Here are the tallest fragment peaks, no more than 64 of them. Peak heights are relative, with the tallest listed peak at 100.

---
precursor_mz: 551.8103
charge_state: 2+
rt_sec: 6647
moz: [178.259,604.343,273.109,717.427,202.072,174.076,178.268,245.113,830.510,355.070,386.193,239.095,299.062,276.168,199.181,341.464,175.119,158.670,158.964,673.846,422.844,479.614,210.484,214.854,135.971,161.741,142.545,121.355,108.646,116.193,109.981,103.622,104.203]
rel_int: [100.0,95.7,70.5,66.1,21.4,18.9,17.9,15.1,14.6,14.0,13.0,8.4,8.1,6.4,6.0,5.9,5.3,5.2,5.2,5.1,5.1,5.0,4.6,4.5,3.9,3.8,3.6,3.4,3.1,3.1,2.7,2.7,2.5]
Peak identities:
175.119: y1 +R
276.168: y2 +T
604.343: y5 +LQS
717.427: y6 +L
386.193: b3 +[Acetyl]-TLE
Ranked matches:
- [Acetyl]-TLELLQSTR [0.50]
- [Acetyl]-TELLLQSTR [0.40]
Neutral mass: 1101.606 Da

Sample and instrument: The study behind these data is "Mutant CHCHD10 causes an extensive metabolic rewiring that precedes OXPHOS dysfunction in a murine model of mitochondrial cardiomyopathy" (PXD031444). Sample origin: Mus musculus. The protease used was trypsin. MS/MS on Orbitrap Fusion Lumos, fragmentation by HCD.